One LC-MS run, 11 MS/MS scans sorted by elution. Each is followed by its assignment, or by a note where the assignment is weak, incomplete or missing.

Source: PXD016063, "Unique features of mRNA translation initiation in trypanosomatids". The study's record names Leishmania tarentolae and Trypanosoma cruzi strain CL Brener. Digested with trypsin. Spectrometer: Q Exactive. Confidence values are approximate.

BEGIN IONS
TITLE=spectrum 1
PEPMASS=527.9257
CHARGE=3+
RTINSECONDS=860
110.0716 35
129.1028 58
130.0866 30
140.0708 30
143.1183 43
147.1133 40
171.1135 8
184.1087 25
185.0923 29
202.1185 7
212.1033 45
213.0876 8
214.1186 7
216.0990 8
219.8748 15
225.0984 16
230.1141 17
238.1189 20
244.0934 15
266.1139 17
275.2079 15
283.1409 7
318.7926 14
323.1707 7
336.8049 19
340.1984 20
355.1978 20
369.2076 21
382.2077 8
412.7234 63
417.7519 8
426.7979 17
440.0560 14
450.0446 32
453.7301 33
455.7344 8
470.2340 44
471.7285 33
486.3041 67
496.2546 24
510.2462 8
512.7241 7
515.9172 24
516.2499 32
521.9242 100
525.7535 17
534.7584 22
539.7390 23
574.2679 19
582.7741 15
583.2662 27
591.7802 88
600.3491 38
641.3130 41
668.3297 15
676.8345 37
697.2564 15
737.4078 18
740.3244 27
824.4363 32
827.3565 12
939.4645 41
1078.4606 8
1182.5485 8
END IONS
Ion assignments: 147.1133 y1 +K; 275.2079 y2 +K; 486.3041 y4 +PN; 600.3491 y5 +N; 737.4078 y6 +H; 369.2076 y6^2; 824.4363 y7 +S; 412.7234 y7^2; 939.4645 y8 +N(deam); 470.2340 y8^2; 534.7584 y9^2 +E; 1182.5485 y10 +N; 591.7802 y10^2; 641.3130 y11^2 +V; 676.8345 y12^2 +A; 230.1141 b2 +QT; 129.1028 y1-H2O; 130.0866 y1-NH3; 525.7535 y9-H2O^2; 582.7741 y10-H2O^2; 583.2662 y10-NH3^2; 212.1033 b2-H2O; 213.0876 b2-NH3; 283.1409 b3-H2O; 382.2077 b4-H2O; 496.2546 b5-H2O; 740.3244 b7-H2O; 827.3565 b8-H2O; 1078.4606 b10-H2O; 539.7390 b10-H2O^2; 202.1185 a2; 521.9242 precursor-H2O^3; 143.1183 int AV-CO; 171.1135 int AV; 214.1186 int VN; 216.0990 int NE-CO; 225.0984 int SH; 244.0934 int NE; 340.1984 int PNK; 110.0716 imm. H
Proposed peptide: QTAVNEN(deam)SHNPNKK
Conf.: high, 99%
Elemental formula: C64H104N22O25 | Backbone bonds with an ion: 11 of 13 | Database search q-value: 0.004

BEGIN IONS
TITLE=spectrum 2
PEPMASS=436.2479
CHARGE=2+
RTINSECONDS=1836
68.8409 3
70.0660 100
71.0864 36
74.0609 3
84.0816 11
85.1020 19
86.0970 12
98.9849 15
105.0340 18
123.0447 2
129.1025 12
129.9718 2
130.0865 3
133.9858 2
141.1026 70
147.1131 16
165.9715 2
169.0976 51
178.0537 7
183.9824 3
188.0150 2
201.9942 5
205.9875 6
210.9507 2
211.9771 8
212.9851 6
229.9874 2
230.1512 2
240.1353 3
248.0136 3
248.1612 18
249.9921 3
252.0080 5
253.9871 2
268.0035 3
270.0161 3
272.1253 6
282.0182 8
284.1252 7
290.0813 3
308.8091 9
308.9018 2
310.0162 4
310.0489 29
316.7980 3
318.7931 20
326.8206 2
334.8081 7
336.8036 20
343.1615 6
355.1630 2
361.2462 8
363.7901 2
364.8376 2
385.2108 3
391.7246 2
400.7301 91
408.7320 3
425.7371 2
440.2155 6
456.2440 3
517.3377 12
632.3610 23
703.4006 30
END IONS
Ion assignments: 147.1131 y1 +K; 248.1612 y2 +T; 361.2462 y3 +I; 517.3377 y5 +GV; 632.3610 y6 +N(deam); 703.4006 y7 +A; 400.7301 y8^2 +P; 169.0976 b2 +AP; 240.1353 b3 +A; 355.1630 b4 +N(deam); 129.1025 y1-H2O; 130.0865 y1-NH3; 230.1512 y2-H2O; 391.7246 y8-H2O^2; 141.1026 a2; 272.1253 int N(deam)GV; 284.1252 int PAN(deam); 343.1615 int AN(deam)GV; 385.2108 int N(deam)GVI; 440.2155 int PAN(deam)GV; 70.0660 imm. P; 74.0609 imm. T; 84.0816 imm. K-NH3; 86.0970 imm. L/I
Proposed peptide: APAN(deam)GVITK
Conf.: high, 99%
Elemental formula: C38H66N10O13 | Backbone bonds with an ion: 7 of 8 | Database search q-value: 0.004 | Source protein: dihydrolipoyllysine-residue succinyltransferase (Tc00.1047053506025.60, Q4D1R9) | Location: 73-81

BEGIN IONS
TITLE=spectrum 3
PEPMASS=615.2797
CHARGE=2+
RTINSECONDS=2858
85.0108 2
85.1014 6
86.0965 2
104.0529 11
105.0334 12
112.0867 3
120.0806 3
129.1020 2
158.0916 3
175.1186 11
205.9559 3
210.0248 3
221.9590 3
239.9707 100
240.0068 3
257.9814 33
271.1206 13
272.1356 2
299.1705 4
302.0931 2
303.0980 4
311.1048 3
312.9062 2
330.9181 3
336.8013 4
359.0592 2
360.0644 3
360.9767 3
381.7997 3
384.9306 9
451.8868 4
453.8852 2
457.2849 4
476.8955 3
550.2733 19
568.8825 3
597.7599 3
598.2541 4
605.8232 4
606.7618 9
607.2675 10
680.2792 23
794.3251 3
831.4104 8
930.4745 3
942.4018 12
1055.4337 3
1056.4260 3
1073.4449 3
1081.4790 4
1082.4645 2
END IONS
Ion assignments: 175.1186 y1 +R; 550.2733 y4 +NFN; 942.4018 y7 +NYN(deam); 680.2792 b5; 794.3251 b6 +N; 1055.4337 b8 +FN; 158.0916 y1-NH3; 272.1356 y2-NH3; 1081.4790 y8-NH3; 271.1206 b2-NH3; 606.7618 precursor-NH3^2; 104.0529 imm. M; 112.0867 imm. R-NH3; 120.0806 imm. F; 607.2675 precursor-NH3^2 isotope
Proposed peptide: MRNYN(deam)NFNR
Conf.: fairly high, 95%
Elemental formula: C51H76N18O16S | Backbone bonds with an ion: 4 of 8

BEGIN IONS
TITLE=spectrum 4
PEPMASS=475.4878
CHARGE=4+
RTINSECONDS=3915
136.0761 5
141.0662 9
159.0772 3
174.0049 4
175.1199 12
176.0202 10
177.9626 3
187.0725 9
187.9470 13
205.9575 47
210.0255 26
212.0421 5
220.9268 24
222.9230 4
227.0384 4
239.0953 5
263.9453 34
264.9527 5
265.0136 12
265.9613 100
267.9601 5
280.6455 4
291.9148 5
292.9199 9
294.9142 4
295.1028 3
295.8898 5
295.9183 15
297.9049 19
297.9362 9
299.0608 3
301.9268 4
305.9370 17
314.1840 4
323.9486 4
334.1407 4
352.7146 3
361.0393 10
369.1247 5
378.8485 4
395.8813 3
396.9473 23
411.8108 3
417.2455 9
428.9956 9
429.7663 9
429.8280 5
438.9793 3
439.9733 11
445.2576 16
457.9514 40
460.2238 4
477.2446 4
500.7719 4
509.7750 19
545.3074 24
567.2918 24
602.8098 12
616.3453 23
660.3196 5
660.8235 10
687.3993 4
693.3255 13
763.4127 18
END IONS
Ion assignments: 175.1199 y1 +R; 352.7146 y5^2; 445.2576 y7^2 +AN; 509.7750 y8^2 +E; 567.2918 y9^2 +D; 602.8098 y10^2 +A; 660.3196 y11^2 +D; 314.1840 b3 +KAN; 477.2446 b4 +Y; 693.3255 b6 +TD; 687.3993 y5-NH3; 500.7719 y8-H2O^2; 460.2238 b4-NH3; 280.6455 b5-H2O^2; 136.0761 imm. Y; 660.8235 y11^2 isotope
Proposed peptide: KANYTDADEANPYRLR selected as M+2
Conf.: high, 99%
Elemental formula: C81H125N25O28 | Backbone bonds with an ion: 9 of 15

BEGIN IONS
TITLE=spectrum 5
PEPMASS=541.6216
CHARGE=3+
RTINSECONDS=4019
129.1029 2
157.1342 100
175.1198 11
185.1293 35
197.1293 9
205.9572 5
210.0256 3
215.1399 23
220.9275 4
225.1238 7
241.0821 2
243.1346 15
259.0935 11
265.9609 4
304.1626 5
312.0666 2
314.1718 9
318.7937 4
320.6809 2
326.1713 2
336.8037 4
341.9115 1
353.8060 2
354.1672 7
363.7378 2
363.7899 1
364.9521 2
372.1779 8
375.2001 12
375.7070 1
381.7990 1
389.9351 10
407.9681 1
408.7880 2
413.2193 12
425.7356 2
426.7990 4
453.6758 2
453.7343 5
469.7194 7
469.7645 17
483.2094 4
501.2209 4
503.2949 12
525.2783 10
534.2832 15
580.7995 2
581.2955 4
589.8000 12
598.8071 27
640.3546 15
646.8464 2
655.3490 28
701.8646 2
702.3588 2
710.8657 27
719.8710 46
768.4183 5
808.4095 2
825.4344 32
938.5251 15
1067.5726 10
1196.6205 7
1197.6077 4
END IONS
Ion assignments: 175.1198 y1 +R; 304.1626 y2 +E; 375.2001 y3 +A; 503.2949 y4 +K; 640.3546 y5 +H; 320.6809 y5^2; 768.4183 y6 +Q; 825.4344 y7 +G; 413.2193 y7^2; 938.5251 y8 +L; 469.7645 y8^2; 1067.5726 y9 +E; 534.2832 y9^2; 598.8071 y10^2 +E; 655.3490 y11^2 +L; 719.8710 y12^2 +E; 185.1293 b2 +AI; 314.1718 b3 +E; 375.7070 y6-H2O^2; 808.4095 y7-NH3; 525.2783 y9-H2O^2; 589.8000 y10-H2O^2; 710.8657 y12-H2O^2; 157.1342 a2; 215.1399 int IE-CO; 225.1238 int IE-H2O; 241.0821 int EE-H2O; 243.1346 int IE; 259.0935 int EE; 354.1672 int ELE-H2O; 372.1779 int ELE; 501.2209 int ELEE
Proposed peptide: AIELEELGQHKAER
Conf.: medium, 75%
Lower-ranked matches: none of these, very low, 25%

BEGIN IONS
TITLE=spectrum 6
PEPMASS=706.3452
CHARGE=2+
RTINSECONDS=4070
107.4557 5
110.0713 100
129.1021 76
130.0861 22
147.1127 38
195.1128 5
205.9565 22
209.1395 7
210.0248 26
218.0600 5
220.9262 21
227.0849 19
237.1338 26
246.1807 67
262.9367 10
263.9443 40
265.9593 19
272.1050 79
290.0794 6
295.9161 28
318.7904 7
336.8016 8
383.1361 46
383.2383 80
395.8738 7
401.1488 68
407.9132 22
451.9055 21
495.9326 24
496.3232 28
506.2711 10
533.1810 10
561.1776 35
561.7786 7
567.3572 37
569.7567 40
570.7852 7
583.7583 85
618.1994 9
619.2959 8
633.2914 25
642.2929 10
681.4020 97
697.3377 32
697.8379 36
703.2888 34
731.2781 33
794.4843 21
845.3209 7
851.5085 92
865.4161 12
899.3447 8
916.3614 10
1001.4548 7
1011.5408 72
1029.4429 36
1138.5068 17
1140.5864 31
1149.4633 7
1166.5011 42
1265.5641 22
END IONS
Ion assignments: 147.1127 y1 +K; 246.1807 y2 +V; 383.2383 y3 +H; 496.3232 y4 +L; 567.3572 y5 +A; 681.4020 y6 +N; 794.4843 y7 +I; 851.5085 y8 +G; 1011.5408 y9 +C(cam); 506.2711 y9^2; 1140.5864 y10 +E; 570.7852 y10^2; 272.1050 b2 +C(pyrocam)K; 401.1488 b3 +E; 561.1776 b4 +C(cam); 618.1994 b5 +G; 731.2781 b6 +I; 845.3209 b7 +N; 916.3614 b8 +A; 1029.4429 b9 +L; 1166.5011 b10 +H; 583.7583 b10^2; 1265.5641 b11 +V; 633.2914 b11^2; 129.1021 y1-H2O; 130.0861 y1-NH3; 383.1361 b3-H2O; 899.3447 b8-NH3; 1149.4633 b10-NH3; 533.1810 a4; 703.2888 a6; 1001.4548 a9; 1138.5068 a10; 697.3377 precursor-H2O^2; 697.8379 precursor-NH3^2; 209.1395 int HV-CO; 218.0600 int C(cam)G; 237.1338 int HV; 290.0794 int EC(cam); 110.0713 imm. H
Proposed peptide: C(pyrocam)KEC(cam)GINALHVK
Conf.: medium, 75%
Lower-ranked matches: none of these, very low, 25%

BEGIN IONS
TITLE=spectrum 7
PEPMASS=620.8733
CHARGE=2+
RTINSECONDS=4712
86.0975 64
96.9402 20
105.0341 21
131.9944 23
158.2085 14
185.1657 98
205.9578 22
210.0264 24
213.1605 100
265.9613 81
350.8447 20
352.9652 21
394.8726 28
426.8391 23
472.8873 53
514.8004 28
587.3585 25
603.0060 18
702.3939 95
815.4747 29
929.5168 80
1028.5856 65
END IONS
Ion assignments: 587.3585 y5; 702.3939 y6 +N(deam); 815.4747 y7 +L; 929.5168 y8 +N; 1028.5856 y9 +V; 514.8004 y9^2; 213.1605 b2 +IV; 185.1657 a2; 86.0975 imm. L/I
Proposed peptide: IVVNLN(deam)GRLNK
Conf.: fairly high, 95%
Elemental formula: C54H97N17O16 | Backbone bonds with an ion: 5 of 10 | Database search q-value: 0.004

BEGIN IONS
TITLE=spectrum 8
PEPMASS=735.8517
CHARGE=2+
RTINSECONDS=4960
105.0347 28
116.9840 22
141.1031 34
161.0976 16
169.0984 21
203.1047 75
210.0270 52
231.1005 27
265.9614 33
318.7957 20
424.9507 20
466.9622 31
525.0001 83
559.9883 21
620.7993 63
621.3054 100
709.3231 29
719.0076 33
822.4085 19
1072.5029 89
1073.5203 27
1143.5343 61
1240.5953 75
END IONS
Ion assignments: 709.3231 y6; 822.4085 y7 +L; 1072.5029 y9 +SY; 1143.5343 y10 +A; 1240.5953 y11 +P; 620.7993 y11^2; 231.1005 b2 +TE; 203.1047 a2; 141.1031 int PA-CO; 169.0984 int PA
Proposed peptide: TEPASYLC(cam)SVSEK
Conf.: fairly high, 85%
Lower-ranked matches: none of these, very low, 15%
Elemental formula: C62H99N15O24S | Backbone bonds with an ion: 5 of 12 | Source protein: Major vault protein (ECC02_001838, A0A7J6YE45) | Location: 199-211

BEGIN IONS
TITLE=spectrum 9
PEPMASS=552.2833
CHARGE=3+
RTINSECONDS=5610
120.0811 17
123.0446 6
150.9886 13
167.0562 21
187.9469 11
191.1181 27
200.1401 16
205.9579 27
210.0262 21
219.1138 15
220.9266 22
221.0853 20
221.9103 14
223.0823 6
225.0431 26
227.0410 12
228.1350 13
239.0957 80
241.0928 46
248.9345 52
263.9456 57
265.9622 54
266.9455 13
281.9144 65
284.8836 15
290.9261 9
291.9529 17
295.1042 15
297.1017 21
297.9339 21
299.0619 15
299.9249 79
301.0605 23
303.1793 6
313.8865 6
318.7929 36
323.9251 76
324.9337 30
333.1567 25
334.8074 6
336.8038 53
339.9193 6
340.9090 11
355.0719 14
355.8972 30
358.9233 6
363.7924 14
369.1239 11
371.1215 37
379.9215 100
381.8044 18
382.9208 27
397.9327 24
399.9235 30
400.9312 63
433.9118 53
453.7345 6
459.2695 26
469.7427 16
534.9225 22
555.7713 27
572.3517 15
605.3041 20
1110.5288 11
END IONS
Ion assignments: 303.1793 y3 +GAR; 459.2695 y5 +GV; 572.3517 y6 +I; 469.7427 y10^2; 1110.5288 y12 +GD; 555.7713 y12^2; 605.3041 y13^2 +V; 219.1138 b2 +AF; 333.1567 b3 +N; 191.1181 a2; 120.0811 imm. F
Proposed peptide: AFNIVGDGN(deam)GHIGVGAR
Conf.: fairly high, 85%
Lower-ranked matches: none of these, very low, 15%
Elemental formula: C71H111N23O23 | Backbone bonds with an ion: 8 of 16 | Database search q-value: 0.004 | Source protein: Small ribosomal subunit protein uS5 (Tc00.1047053503833.40, Q4DIZ9) | Location: 107-123

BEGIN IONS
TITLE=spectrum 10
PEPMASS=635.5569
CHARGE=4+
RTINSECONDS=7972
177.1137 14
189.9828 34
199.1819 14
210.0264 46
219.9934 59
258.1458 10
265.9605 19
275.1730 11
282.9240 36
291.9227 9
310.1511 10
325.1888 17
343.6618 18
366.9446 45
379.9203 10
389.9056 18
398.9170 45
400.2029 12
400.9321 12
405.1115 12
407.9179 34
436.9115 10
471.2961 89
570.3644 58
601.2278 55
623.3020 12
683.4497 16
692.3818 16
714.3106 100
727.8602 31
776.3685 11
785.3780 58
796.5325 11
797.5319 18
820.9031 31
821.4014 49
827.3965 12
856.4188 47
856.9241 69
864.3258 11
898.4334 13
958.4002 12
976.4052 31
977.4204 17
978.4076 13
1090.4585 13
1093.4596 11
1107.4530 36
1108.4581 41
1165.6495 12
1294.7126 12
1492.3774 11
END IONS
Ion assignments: 1165.6495 y9; 1294.7126 y10 +E; 727.8602 y11^2 +C(cam); 785.3780 y12^2 +D; 820.9031 y13^2 +A; 856.4188 y14^2 +A; 310.1511 b3 +TAH; 601.2278 b5 +MC(cam); 714.3106 b6 +L; 827.3965 b7 +L; 898.4334 b8 +A; 776.3685 y12-H2O^2; 405.1115 int DC(cam)E; 821.4014 y13^2 isotope; 856.9241 y14^2 isotope
Proposed peptide: TAHMC(cam)LLAADC(cam)EDEEYKKLIK selected as M+1
Conf.: fairly high, 90%
Elemental formula: C108H176N28O36S3 | Backbone bonds with an ion: 9 of 20 | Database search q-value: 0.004

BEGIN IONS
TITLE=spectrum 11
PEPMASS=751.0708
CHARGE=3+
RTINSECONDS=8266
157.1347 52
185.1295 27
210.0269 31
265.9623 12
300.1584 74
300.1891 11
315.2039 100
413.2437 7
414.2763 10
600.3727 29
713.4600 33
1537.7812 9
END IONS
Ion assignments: 315.2039 y3 +PAK; 414.2763 y4 +V; 600.3727 y6 +SV; 713.4600 y7 +L; 185.1295 b2 +AI; 300.1584 b3 +D; 413.2437 b4 +L; 157.1347 a2
Proposed peptide: AIDLFN(deam)GKEFMGNVLSVVPAK selected as M+1
Conf.: low, 55%
Lower-ranked matches: AIDLFNGKEFMGNVLSVVPAK selected as M+2, very low, 20%; AIDLFNGKEFMGN(deam)VLSVVPAK selected as M+1, very low, 10%